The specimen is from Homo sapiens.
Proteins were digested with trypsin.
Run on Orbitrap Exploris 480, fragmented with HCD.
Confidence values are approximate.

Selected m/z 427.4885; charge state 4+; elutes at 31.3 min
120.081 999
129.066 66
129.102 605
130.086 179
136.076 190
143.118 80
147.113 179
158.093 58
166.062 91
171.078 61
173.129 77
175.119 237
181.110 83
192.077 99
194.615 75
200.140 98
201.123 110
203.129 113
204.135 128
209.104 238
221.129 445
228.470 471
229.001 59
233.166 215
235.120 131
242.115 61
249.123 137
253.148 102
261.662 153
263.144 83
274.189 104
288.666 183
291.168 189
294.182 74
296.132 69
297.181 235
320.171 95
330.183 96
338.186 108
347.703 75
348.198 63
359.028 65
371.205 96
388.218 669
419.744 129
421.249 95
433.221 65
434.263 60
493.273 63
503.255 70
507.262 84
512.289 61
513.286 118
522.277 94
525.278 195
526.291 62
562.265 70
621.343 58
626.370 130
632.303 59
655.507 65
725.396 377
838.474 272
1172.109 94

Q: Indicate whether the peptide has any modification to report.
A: No reportable modification.

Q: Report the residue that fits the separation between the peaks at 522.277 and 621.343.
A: The gap comes to 99.066. The residue that fits is valine (V), residue mass 99.068.

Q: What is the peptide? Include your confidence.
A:
  AHKGQVTFLSIHPSGK (99%)

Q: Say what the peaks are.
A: 120.081 = Imm-F | 388.218 = y4 | 129.102 = y1-H2O | 221.129 = internal-TF-CO | 725.396 = y7 | 838.474 = y8 | 209.104 = b2 | 525.278 = y5 | 291.168 = y3 | 130.086 = y1-NH3 | 147.113 = y1 | 249.123 = internal-TF | 235.120 = internal-HP | 419.744 = y8++ | 204.135 = y2 | 201.123 = internal-VT | 338.186 = internal-SIH | 320.171 = b3-NH3 | 522.277 = b5 | 507.262 = y5-H2O | 263.144 = y5++ | 181.110 = a2 | 173.129 = internal-VT-CO | 194.615 = y4++ | 493.273 = y9++ | 526.291 = b10-H2O++ | 242.115 = internal-PSG | 621.343 = b6

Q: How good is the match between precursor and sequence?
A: The calculated m/z comes out at 427.4889, for an error of -0.9 ppm.

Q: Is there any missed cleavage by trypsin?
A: Yes; the enzyme missed 1, after K3.

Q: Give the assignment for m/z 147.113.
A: The ion y1 accounts for m/z 147.113: the last residue (K), charge 1+.

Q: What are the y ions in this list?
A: y1, y2, y3, y4, y5, y7, y8 and y9.